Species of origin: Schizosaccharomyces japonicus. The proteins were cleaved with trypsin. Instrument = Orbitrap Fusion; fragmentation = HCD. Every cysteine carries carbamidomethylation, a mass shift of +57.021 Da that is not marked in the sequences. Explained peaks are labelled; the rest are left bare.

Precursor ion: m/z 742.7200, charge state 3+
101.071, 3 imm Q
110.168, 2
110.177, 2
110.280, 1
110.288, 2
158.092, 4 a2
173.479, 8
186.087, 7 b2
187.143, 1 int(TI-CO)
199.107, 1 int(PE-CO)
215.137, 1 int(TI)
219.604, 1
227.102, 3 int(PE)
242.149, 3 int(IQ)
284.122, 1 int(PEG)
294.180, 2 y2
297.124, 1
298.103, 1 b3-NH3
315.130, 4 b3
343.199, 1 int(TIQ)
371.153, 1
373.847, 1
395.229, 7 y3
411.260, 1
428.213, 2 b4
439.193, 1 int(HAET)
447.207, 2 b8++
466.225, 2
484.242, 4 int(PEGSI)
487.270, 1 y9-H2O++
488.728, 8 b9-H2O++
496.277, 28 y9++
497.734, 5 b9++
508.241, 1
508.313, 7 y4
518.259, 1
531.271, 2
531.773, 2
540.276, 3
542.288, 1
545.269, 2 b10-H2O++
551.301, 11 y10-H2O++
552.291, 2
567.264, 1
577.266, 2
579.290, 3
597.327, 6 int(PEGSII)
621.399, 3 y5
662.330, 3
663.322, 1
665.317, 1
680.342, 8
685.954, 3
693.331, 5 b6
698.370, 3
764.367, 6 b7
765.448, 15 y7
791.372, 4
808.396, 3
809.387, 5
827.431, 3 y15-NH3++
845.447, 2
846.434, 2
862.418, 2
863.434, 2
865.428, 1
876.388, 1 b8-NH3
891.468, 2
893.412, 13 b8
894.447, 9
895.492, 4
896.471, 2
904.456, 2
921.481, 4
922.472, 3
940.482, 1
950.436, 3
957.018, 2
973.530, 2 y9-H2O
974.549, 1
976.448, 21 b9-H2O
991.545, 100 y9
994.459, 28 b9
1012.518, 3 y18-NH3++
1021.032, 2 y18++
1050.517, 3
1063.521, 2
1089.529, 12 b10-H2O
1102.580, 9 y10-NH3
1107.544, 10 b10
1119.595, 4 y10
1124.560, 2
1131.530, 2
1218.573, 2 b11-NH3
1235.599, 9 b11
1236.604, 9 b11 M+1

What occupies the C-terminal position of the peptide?
Lysine, written K.

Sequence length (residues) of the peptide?
20 residues.

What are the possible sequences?
- NAEIQHAETIQPEGSIITFK, secure, 99%